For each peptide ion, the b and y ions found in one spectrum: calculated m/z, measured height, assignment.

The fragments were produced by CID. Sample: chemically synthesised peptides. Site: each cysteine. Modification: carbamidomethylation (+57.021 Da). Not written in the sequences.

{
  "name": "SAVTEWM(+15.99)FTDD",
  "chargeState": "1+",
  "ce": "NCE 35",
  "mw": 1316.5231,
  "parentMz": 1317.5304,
  "mz": [1184.493,968.418,830.303,821.350,1069.466,1060.393,644.223,1159.461,674.314,959.345,1230.498,488.235,497.188],
  "intensity": [1000,760,590,530,480,370,270,200,130,100,40,20,20],
  "annotation": ["b10+","b8+","y6+","b7+","b9+","y8+","y5+","y9+","b6+","y7+","y10+","b5+","y4+"]
}

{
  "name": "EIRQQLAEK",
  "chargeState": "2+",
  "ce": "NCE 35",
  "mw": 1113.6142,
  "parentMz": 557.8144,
  "mz": [493.293,968.516,839.473,768.436,347.193,276.155,655.352,460.277,399.235,436.751,716.394,484.762,527.294,588.335,872.495],
  "intensity": [1000,300,260,130,110,60,60,50,30,30,30,20,20,20,20],
  "annotation": ["y8++","b8+","b7+","b6+","y3+","y2+","b5+","y4+","b3+","y7++","y6+","b8++","b4+","y5+","y7+"]
}

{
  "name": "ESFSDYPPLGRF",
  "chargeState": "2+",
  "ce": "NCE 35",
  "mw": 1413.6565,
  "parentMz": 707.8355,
  "mz": [686.398,849.462,379.209,589.346,729.273,625.296,599.798,964.489,1036.462,1051.521,566.209,826.325,322.187,343.703,492.293],
  "intensity": [1000,160,150,120,110,80,60,60,60,60,40,20,10,10,10],
  "annotation": ["y6+","y7+","y3+","y5+","b6+","b11++","y10++","y8+","b9+","y9+","b5+","b7+","y2+","y6++","y4+"]
}

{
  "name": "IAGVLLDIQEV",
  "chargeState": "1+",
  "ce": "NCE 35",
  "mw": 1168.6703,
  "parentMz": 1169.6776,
  "mz": [1052.599,923.556,682.413,795.497,454.302,985.556,829.467,716.383,567.386,341.218,603.298,1056.594],
  "intensity": [1000,650,630,630,140,120,110,100,90,30,20,10],
  "annotation": ["b10+","b9+","b7+","b8+","b5+","y9+","y7+","y6+","b6+","b4+","y5+","y10+"]
}

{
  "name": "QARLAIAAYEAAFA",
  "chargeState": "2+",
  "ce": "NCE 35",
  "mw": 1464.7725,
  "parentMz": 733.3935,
  "mz": [615.336,688.870,579.817,653.409,1229.664,795.484,958.547,724.446,671.304,1158.627,508.240,1087.589,237.123,813.378,544.298,540.325,308.160,379.198,633.846,669.364,479.777,742.341],
  "intensity": [1000,550,430,360,270,230,210,150,130,110,90,90,60,60,50,30,20,20,20,20,10,10],
  "annotation": ["b12++","b13++","b11++","b6+","b12+","b8+","b9+","b7+","y6+","b11+","y5+","b10+","y2+","y8+","b10++","b5+","y3+","y4+","y12++","y13++","b9++","y7+"]
}